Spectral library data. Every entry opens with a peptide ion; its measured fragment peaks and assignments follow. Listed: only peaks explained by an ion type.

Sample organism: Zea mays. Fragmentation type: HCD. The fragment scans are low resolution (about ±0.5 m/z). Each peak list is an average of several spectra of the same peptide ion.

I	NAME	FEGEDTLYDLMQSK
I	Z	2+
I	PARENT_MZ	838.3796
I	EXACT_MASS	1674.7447
mz | abundance | Ion
135.99 | 42.8 | imm. Y
147.12 | 24.3 | y(1)
234.14 | 26.6 | y(2)
249.18 | 100.0 | a(2)
277.16 | 63.6 | b(2)
334.17 | 29.3 | b(3)
344.21 | 19.4 | y(3)-H2O
362.24 | 29.1 | y(3)
445.26 | 13.1 | b(4)-H2O
493.32 | 47.1 | y(4)
560.16 | 10.7 | b(5)-H2O
578.35 | 11.4 | b(5)
606.37 | 45.3 | y(5)
721.46 | 56.4 | y(6)
722.45 | 10.6 | y(6) isotope
829.63 | 12.5 | parent-H2O++
884.49 | 84.6 | y(7)
885.51 | 27.3 | y(7) isotope
997.57 | 39.0 | y(8)
998.63 | 16.5 | y(8) isotope
1098.57 | 30.6 | y(9)
1099.52 | 19.8 | y(9) isotope
1213.64 | 36.1 | y(10)
1214.64 | 16.2 | y(10) isotope
1399.67 | 47.2 | y(12)
1400.72 | 26.4 | y(12) isotope
//
Probability correct: 99%